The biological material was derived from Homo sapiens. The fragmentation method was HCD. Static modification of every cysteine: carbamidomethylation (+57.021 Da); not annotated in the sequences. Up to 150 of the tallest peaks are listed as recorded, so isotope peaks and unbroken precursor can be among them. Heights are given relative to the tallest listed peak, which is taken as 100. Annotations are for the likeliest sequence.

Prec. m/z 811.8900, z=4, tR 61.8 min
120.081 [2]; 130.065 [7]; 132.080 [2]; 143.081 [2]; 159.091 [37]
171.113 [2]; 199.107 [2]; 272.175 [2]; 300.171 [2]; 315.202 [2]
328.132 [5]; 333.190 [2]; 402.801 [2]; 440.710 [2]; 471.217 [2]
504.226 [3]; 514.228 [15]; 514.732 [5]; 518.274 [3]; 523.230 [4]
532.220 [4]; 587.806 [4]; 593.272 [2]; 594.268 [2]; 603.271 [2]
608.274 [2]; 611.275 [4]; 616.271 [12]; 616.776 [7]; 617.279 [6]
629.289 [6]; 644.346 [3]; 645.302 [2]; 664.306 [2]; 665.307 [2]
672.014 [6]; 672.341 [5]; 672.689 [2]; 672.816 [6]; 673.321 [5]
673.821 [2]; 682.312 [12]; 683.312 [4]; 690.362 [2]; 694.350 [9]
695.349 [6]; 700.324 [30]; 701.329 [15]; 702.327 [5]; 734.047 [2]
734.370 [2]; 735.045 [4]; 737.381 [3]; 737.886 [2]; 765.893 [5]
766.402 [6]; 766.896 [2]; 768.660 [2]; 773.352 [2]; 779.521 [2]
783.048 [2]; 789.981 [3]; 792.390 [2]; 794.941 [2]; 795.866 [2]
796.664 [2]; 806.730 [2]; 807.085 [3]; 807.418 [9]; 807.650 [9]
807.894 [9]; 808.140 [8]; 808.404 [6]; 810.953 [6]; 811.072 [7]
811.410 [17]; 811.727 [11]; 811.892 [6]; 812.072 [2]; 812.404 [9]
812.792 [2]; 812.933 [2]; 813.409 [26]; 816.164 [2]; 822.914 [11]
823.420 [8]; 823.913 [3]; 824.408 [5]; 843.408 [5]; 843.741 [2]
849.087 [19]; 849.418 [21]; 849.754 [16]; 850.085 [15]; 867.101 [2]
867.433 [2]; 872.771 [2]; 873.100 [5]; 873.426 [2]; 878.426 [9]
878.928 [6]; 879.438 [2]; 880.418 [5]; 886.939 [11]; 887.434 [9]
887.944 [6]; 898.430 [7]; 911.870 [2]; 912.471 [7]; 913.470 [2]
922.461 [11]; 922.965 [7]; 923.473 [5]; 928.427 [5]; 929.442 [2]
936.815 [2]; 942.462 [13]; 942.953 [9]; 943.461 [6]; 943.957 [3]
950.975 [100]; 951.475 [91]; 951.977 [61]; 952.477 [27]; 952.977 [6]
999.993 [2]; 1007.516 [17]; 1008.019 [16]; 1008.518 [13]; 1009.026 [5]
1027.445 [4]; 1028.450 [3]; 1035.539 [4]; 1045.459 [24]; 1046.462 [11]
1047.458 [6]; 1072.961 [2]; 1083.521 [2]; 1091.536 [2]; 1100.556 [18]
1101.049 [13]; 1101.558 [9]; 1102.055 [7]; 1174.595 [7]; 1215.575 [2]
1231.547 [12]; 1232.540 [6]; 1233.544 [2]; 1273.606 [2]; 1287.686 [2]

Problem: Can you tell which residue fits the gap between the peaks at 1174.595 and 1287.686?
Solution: The interval measures 113.091 and matches leucine or isoleucine (L/I), residue mass 113.084.

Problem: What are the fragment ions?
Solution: 143.081 internal-AA, 159.091 imm. W, 171.113 a2+, 199.107 b2+, 272.175 internal-WL-CO, 300.171 internal-WL, 333.190 y2+, 471.217 b6+, 504.226 internal-M(+15.99)WLG, 518.274 y4+, 532.220 internal-PTM(+15.99)W, 587.806 y10++, 611.275 b8-H2O+, 629.289 b8+, 644.346 y11++, 645.302 internal-PTM(+15.99)WL, 672.014 y18+++, 682.312 b9-H2O+, 683.312 b9-H2O+ M+1, 700.324 b9+, 701.329 b9+ M+1, 702.327 internal-PTM(+15.99)WLG, 734.047 y19+++, 737.381 y12++, 737.886 y12++ M+1, 765.893 y13++, 766.402 y13++ M+1, 783.048 y20+++, 807.650 prec-NH3++++, 807.894 prec-NH3++++ M+1, 808.140 prec-NH3++++ M+2, 811.892 prec++++, 822.914 y14++, 823.420 y14++ M+1, 849.087 y22+++, 849.418 y22+++ M+1, 849.754 y22+++ M+2, 850.085 y22+++ M+3, 872.771 y23+++, 873.100 y23+++ M+1, 878.426 y15-NH3++, 878.928 y15-NH3++ M+1, 880.418 b11-H2O+, 886.939 y15++, 887.434 y15++ M+1, 898.430 b11+, 912.471 y8+, 913.470 y8+ M+1, 922.461 y16++, 922.965 y16++ M+1, 923.473 y16++ M+2, 942.462 y17-NH3++, 950.975 y17++, 951.475 y17++ M+1, 951.977 y17++ M+2, 952.477 y17++ M+3, 1007.516 y18++, 1008.019 y18++ M+1, 1008.518 y18++ M+2, 1009.026 y18++ M+3, 1027.445 b12-H2O+, 1028.450 b12-H2O+ M+1, 1045.459 b12+, 1046.462 b12+ M+1, 1047.458 b12+ M+2, 1091.536 y19-H2O++, 1100.556 y19++, 1101.049 y19++ M+1, 1101.558 y19++ M+2, 1102.055 y19++ M+3, 1174.595 y10+, 1215.575 y21-H2O++, 1231.547 b13+, 1232.540 b13+ M+1, 1233.544 b13+ M+2, 1287.686 y11+

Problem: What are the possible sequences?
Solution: PTGAGSSAAPTM(+15.99)WLGAQNGWLYVHSAVANWK
Match confidence: highly likely, 90%
Runners-up: nothing close

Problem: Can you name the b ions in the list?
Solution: b2, b6, b8, b9, b11, b12 and b13.

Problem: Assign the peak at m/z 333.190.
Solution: m/z 333.190 represents y2+, namely the last 2 residues (WK), charge 1+.